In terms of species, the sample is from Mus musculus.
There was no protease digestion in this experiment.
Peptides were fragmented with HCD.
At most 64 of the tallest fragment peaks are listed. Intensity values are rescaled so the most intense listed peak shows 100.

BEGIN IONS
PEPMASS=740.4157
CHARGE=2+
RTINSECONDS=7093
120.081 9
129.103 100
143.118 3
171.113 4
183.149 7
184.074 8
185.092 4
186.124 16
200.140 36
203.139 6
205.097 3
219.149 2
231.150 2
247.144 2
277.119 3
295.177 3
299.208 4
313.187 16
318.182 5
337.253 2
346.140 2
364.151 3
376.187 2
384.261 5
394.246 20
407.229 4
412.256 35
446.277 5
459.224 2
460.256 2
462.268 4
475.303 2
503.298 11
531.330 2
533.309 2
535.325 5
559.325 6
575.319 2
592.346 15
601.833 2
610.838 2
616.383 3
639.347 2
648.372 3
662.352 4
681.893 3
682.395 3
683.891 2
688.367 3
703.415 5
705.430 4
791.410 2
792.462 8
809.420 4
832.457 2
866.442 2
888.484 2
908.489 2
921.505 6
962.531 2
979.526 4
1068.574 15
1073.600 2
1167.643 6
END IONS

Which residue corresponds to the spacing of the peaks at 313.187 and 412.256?
Here the gap is 99.069, a match for valine (V) with its residue mass of 99.068.

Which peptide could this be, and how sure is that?
(+42.01)-AAKVFESIGKFGLA, 99%

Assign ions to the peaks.
203.139  y2
407.229  y4
535.325  y5
592.346  y6
705.430  y7
792.462  y8
921.505  y9
1068.574  y10
1167.643  y11
648.372  y12(2+)
683.891  y13(2+)
185.092  b2
313.187  b3
412.256  b4
559.325  b5
688.367  b6
888.484  b8
1073.600  b10
610.838  b11(2+)
639.347  b12(2+)
575.319  y6-NH3
295.177  b3-H2O
394.246  b4-H2O
601.833  b11-H2O(2+)
384.261  a4
531.330  a5
299.208  internal-AKV
318.182  internal-FGL
346.140  internal-FES-H2O
364.151  internal-FES
376.187  internal-VFE
446.277  internal-AKVF
120.081  immonium F